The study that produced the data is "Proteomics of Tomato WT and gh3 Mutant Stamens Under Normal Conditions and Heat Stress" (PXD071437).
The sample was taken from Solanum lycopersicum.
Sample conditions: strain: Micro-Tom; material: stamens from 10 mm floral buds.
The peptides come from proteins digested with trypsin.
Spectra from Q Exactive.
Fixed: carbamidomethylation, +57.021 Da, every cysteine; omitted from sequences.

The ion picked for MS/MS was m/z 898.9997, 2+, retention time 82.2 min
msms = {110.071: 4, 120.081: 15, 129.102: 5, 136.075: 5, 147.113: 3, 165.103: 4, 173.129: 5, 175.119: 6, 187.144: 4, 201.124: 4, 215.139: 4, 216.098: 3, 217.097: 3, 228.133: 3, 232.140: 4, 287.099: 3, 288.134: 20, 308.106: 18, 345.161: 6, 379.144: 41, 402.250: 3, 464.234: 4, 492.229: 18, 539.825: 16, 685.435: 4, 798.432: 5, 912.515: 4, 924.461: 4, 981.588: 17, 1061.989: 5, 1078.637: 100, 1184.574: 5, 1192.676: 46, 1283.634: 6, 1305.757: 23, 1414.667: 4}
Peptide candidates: {"FCAIINPPQAGIIAVGR": 0.99}
PTMs: only the fixed ones
Protein match: Dihydrolipoamide acetyltransferase component of pyruvate dehydrogenase complex (LOC101257033, A0A3Q7IPV0)
Precursor neutral mass: 1795.985 Da
Order not fixed by the main ion series: F1-C2, P8-A10, G11-I13, A14-V15
Peak annotations: 120.08 (imm(F)) | 175.12 (y1) | 228.13 (int. IN) | 232.14 (y2) | 308.11 (b2) | 345.16 (int. CAI) | 379.14 (b3) | 402.25 (y4) | 464.23 (a4) | 492.23 (b4) | 539.83 (y11++) | 685.44 (y7) | 981.59 (y10) | 1078.64 (y11) | 1192.68 (y12) | 1305.76 (y13)